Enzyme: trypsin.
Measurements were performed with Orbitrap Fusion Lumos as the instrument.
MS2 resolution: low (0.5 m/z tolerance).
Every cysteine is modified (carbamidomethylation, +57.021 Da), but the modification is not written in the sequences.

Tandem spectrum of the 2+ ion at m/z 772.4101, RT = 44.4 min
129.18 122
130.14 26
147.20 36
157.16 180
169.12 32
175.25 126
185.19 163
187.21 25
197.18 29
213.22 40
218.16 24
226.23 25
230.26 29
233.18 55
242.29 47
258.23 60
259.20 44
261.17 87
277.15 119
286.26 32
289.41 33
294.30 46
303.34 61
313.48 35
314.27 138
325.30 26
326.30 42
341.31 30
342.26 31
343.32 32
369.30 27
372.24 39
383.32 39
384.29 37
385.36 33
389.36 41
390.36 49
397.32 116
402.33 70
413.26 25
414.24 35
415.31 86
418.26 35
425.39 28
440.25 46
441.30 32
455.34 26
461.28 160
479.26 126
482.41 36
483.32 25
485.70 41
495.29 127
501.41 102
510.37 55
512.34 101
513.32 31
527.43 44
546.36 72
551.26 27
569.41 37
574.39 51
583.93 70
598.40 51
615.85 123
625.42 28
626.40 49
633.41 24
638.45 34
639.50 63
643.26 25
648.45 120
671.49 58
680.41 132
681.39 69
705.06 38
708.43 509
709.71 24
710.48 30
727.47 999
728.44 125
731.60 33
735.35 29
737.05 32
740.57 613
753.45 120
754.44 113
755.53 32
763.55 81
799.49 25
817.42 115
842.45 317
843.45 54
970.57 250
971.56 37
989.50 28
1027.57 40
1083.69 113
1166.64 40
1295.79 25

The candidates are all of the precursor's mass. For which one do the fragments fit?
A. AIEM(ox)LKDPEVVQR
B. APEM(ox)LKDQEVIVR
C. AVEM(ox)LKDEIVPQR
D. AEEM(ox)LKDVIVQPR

Choice A (AIEM(ox)LKDPEVVQR).

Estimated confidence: 99%
Peak identities: 157.16: a2 or y1-H2O | 175.25: y1 | 185.19: b2 | 303.34: y2 | 314.27: b3 | 402.33: y3 | 461.28: b4 | 501.41: y4 | 546.36: a5 | 574.39: b5 | 615.85: y10++ | 680.41: y11++ | 710.48: y6-NH3 | 727.47: y6 | 728.44: y6 isotope | 763.55: prec-H2O++ | 799.49: b7-H2O | 817.42: b7 | 842.45: y7 | 843.45: y7 isotope | 970.57: y8 | 971.56: y8 isotope | 1083.69: y9